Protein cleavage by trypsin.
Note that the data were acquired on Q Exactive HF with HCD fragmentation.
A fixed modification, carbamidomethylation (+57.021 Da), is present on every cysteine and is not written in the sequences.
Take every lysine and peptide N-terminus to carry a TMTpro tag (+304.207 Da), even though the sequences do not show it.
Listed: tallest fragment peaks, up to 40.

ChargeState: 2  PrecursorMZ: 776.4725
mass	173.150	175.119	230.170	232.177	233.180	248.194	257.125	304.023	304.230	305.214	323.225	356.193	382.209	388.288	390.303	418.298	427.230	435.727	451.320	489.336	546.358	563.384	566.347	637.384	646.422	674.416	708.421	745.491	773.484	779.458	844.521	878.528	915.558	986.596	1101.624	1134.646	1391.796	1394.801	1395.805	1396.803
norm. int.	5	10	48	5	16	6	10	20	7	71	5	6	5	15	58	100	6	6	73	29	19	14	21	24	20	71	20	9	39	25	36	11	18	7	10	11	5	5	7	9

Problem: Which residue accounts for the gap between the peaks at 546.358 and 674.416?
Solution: That is a gap of 128.058, so it matches glutamine (Q) (residue mass 128.059).

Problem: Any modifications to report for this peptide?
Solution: Yes, deamidation on N9.

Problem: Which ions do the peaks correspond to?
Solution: 451.32 [y1] | 566.35 [y2] | 637.38 [y3] | 708.42 [y4] | 779.46 [y5] | 878.53 [y6] | 1134.65 [y9] | 418.30 [b1] | 489.34 [b2] | 546.36 [b3] | 674.42 [b4] | 773.48 [b5] | 844.52 [b6] | 915.56 [b7] | 986.60 [b8] | 1101.62 [b9] | 390.30 [a1] | 646.42 [a4] | 745.49 [a5] | 257.13 [int AGQ] | 356.19 [int AGQV] | 305.21 [tag ion]

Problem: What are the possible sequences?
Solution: IAGQVAAAN[Deamidated]K (prob. 0.99)

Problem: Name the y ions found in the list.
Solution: y1, y2, y3, y4, y5, y6 and y9.